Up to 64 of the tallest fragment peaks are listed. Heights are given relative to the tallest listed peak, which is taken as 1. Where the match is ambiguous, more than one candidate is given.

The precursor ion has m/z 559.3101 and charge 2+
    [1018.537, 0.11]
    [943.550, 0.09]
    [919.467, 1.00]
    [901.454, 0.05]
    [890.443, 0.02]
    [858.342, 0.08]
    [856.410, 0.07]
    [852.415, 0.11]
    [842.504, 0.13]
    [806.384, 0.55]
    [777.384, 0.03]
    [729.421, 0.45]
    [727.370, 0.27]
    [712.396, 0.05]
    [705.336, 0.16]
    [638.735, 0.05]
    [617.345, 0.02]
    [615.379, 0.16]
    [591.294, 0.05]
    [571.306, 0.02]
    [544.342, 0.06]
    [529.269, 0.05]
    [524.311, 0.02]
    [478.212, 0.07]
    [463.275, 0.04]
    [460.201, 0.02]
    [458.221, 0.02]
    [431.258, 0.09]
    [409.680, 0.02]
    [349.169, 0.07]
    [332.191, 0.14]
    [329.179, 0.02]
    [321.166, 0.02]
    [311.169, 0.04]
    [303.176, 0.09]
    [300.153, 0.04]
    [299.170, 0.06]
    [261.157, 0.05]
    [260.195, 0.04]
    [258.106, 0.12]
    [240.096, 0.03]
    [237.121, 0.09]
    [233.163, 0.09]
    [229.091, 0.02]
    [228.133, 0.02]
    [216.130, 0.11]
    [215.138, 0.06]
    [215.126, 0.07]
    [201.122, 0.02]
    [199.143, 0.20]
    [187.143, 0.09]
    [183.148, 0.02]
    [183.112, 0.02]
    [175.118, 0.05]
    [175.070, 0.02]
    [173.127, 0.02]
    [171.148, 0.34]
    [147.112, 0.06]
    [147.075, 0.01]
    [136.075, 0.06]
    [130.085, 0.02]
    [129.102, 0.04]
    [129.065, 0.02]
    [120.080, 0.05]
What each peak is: 147.112 is y1; 349.169 is y3; 478.212 is y4; 591.294 is y5; 705.336 is y6; 806.384 is y7; 919.467 is y8; 1018.537 is y9; 199.143 is b2; 129.102 is y1-H2O; 130.085 is y1-NH3; 460.201 is y4-H2O; 901.454 is y8-H2O; 171.148 is a2; 187.143 is int. IT-CO; 215.138 is int. IT; 228.133 is int. NL; 311.169 is int. ITN-H2O; 329.179 is int. ITN; 458.221 is int. TNLE
Assignment: VVITNLESDK
Confidence: confident
Alternatives: none
Mods: none | Molecular formula: C48H84N12O18 | Calculated monoisotopic mass: 1116.6027 Da | Error: +2.7 ppm | Explained intensity: 50% | Stretches of unproven order: S8-D9

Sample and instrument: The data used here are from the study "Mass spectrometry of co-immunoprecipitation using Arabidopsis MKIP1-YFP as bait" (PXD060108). The specimen is from Arabidopsis thaliana. Proteolysis was carried out with trypsin. Measured on Q Exactive. Where isotope peaks gave a fragment's charge, it was converted to its singly charged m/z.